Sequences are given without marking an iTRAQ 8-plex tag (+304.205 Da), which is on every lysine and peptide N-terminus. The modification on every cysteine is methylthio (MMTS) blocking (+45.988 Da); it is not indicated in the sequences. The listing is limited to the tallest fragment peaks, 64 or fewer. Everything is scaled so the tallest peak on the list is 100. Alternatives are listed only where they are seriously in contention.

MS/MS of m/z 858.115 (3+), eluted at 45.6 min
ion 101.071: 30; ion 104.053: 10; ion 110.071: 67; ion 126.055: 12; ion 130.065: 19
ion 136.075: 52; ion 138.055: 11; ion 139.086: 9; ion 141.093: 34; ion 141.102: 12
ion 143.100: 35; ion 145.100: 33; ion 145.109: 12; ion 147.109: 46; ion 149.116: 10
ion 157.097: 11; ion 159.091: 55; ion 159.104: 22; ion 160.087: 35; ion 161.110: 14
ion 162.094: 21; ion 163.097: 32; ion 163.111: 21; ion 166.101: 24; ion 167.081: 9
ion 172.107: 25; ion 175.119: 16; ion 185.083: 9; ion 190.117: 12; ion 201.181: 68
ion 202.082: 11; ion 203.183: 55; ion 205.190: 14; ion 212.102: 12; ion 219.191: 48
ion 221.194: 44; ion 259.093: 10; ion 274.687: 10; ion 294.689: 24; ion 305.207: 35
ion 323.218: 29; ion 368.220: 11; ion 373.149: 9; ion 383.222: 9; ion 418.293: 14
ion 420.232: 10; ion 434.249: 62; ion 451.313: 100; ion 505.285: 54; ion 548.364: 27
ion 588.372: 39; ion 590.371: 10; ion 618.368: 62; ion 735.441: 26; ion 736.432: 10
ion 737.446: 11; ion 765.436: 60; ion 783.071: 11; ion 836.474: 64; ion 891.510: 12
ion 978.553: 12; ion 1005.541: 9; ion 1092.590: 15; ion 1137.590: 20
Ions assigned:
mz,ion
101.071,immonium Q
110.071,immonium H
159.091,immonium W
294.689,y2++
305.207,intact tag
368.220,y3++
373.149,int AWD
434.249,b1+
451.313,y1+
505.285,b2+
588.372,y2+
590.371,a3+
618.368,b3+
735.441,y3+
737.446,a4+
765.436,b4+
836.474,b5+
978.553,y6+
1092.590,y7+
1137.590,b7+
Proposed peptide: EALFAWDSQQNSGVFHK
Certainty: almost certain
Other contenders: n/a
Explained intensity: 45%; Backbone bonds with an ion: 11 of 16

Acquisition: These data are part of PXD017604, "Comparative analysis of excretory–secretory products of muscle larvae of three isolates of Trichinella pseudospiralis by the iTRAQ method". Derived from Trichinella pseudospiralis. Experimental condition: material: excretory-secretory products of muscle larvae; time: muscle larva stage; isolates mixed: USA, Australia, Russia (2 channels each). Digest: trypsin. The mass spectrometer was Q Exactive.